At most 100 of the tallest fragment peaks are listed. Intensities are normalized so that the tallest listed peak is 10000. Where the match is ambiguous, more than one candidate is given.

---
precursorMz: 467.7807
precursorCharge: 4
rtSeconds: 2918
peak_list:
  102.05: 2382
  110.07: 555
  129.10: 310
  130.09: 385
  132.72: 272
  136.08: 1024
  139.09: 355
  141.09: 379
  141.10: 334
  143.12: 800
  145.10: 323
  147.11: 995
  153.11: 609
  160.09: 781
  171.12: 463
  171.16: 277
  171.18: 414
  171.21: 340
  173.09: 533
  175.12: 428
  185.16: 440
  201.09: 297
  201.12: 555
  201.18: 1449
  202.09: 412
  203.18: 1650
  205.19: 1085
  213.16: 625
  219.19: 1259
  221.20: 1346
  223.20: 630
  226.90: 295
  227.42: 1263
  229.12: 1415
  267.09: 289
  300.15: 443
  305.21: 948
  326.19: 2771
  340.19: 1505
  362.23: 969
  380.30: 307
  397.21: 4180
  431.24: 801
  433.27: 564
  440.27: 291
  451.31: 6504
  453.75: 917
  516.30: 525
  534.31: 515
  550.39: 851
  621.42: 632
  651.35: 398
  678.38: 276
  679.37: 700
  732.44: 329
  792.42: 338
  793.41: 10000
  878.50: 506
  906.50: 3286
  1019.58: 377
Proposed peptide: (+304.21)-GAT(-18.01)YNIIVEAVK(+304.21)
Est. probability: 0.75
Other candidates: other (0.25)
What each peak is: 793.41 -> b(5); 451.31 -> y(1); 906.50 -> b(6); 102.05 -> immonium E; 229.12 -> internal VE; 136.08 -> immonium Y; 362.23 -> b(1); 305.21 -> whole tag; 550.39 -> y(2); 679.37 -> b(4); 621.42 -> y(3); 213.16 -> internal IV; 433.27 -> b(2); 201.12 -> internal VE-CO; 173.09 -> internal EA-CO; 516.30 -> b(3); 878.50 -> a(6); 300.15 -> internal VEA; 185.16 -> internal IV-CO; 1019.58 -> b(7); 732.44 -> y(4)-H2O; 201.09 -> internal EA

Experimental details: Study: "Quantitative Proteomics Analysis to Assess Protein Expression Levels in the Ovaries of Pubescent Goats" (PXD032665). Sample from Capra hircus. Recorded for this sample: strain: Anhui white goat; material: ovary; itraq mix: prepubertal and pubertal ovaries. For digestion, trypsin was used. MS used: Q Exactive HF.